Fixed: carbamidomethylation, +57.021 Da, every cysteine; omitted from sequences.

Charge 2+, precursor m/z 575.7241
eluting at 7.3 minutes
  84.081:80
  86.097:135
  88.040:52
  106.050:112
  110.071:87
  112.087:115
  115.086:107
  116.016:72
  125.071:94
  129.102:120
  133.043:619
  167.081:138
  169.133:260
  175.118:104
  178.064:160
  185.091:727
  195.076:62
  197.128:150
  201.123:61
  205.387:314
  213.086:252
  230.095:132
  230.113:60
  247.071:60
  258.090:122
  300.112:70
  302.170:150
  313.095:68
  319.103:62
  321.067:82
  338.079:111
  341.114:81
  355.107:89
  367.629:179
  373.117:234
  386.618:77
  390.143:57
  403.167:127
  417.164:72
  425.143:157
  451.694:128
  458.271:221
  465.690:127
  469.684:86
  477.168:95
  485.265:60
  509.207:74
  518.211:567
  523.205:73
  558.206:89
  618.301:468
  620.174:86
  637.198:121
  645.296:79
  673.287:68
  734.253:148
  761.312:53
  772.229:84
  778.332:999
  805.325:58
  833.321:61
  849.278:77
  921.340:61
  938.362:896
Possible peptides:
1. DPCCCRPVS (99%)
Mods: only the fixed ones
Molecular formula: C43H71N15O16S3
Theoretical neutral mass: 1149.4365 Da
Precursor mass error: -2.5 ppm
Bond coverage: 7 of 8
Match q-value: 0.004
Neutral mass: 1149.434 Da
Cleavage: one end was not made by the enzyme
Peak annotations:
88.040	a1+
106.050	y1+
112.087	imm R-NH3
133.043	imm C(cam)
169.133	int. PV-CO
185.091	a2+
195.076	b2-H2O+
197.128	int. PV
213.086	b2+
230.095	int. PC-CO
258.090	int. PC
302.170	y3+
321.067	int. CC
355.107	b3-H2O+
373.117	b3+
425.143	b6++
458.271	y4+
469.684	y7++
477.168	int. CCR
509.207	y8-H2O++
518.211	y8++
523.205	b8++
618.301	y5+
637.198	int. CCCR
734.253	int. PCCCR
761.312	y6-NH3+
778.332	y6+
849.278	b6+
921.340	y7-NH3+
938.362	y7+

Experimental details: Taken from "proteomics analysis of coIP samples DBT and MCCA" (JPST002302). Species sampled: Mus musculus. Recorded for this sample: treatment: anti-MCCA antibody pull-down. Peptides were generated by digestion with trypsin. MS/MS on Q Exactive, fragmentation by HCD.